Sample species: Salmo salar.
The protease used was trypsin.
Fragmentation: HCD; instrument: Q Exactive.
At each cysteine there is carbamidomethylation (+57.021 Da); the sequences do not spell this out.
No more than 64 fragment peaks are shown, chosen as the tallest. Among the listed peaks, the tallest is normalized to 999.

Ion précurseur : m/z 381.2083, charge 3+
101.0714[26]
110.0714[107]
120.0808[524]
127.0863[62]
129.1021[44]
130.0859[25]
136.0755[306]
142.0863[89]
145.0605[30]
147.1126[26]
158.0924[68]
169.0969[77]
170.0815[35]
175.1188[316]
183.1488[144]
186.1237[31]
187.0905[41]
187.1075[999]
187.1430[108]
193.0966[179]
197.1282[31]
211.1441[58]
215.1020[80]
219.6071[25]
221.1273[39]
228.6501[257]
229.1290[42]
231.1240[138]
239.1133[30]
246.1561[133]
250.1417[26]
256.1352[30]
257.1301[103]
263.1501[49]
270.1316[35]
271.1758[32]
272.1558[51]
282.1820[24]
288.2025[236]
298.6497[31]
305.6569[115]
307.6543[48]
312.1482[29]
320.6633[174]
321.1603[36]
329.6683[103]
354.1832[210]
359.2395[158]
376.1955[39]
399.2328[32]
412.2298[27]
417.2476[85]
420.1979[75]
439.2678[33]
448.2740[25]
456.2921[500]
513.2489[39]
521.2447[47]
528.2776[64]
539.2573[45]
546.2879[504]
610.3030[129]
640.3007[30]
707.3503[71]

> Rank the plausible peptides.
DGKHTFPIAR
How sure: 0.99
Other candidates: none

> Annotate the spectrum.
110.0714: imm. H
120.0808: imm. F
145.0605: a2
158.0924: y1-NH3
175.1188: y1
219.6071: b4 2+
228.6501: y4 2+
229.1290: y2-NH3
246.1561: y2
270.1316: b5 2+
282.1820: internal-PIA
359.2395: y3
412.2298: y7-H2O 2+
420.1979: b4-H2O
439.2678: y4-NH3
456.2921: y4
521.2447: b5-H2O
539.2573: b5

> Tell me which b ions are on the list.
b4 and b5.

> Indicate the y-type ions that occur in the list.
y1, y2, y3 and y4.

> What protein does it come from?
Hemopexin (hpxb, A0A1S3MVQ2), residues 284 to 293.

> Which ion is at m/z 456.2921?
The ion at m/z 456.2921 is y4, corresponding to the last 4 residues (PIAR), charge 1+.